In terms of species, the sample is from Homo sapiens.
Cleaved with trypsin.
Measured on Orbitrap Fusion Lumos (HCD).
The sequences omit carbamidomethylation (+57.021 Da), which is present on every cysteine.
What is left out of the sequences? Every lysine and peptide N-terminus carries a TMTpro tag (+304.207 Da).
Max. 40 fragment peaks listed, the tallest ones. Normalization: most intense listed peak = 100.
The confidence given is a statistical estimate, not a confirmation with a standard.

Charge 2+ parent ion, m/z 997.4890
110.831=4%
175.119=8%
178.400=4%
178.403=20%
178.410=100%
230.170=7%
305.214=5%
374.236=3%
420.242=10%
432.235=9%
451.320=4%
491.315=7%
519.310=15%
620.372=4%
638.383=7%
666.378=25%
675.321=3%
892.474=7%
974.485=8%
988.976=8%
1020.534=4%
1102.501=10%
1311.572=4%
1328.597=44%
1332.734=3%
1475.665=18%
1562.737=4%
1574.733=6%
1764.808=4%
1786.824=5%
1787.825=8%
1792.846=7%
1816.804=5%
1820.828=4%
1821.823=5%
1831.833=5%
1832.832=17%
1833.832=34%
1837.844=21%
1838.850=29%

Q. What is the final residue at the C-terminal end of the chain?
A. Arginine, written R.

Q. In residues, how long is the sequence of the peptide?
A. Peptide length = 14 residues.

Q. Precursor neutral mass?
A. M = (m/z − 1.00728) × 2 = 1992.963 Da.

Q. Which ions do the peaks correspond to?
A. 175.119 -> y1 +R | 432.235 -> y3 +WA | 675.321 -> y5 +NE | 1102.501 -> y9 | 1328.597 -> y11 +PE | 1475.665 -> y12 +F | 1574.733 -> y13 +V | 420.242 -> b1 +S(+27.99) | 519.310 -> b2 +V | 666.378 -> b3 +F | 892.474 -> b5 +PE | 1020.534 -> b6 +Q | 1562.737 -> b11 | 1311.572 -> y11-17 | 491.315 -> a2 | 638.383 -> a3 | 988.976 -> prec-17^2 | 305.214 -> intact tag

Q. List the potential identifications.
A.
  S(+27.99)VFPEQANNNEWAR (90%)

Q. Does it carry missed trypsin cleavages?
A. None.

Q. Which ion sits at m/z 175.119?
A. m/z 175.119 is labelled y1, which refers to the last residue (R), charge 1+.

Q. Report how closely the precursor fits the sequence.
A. +1.0 ppm, based on a calculated m/z of 997.4880.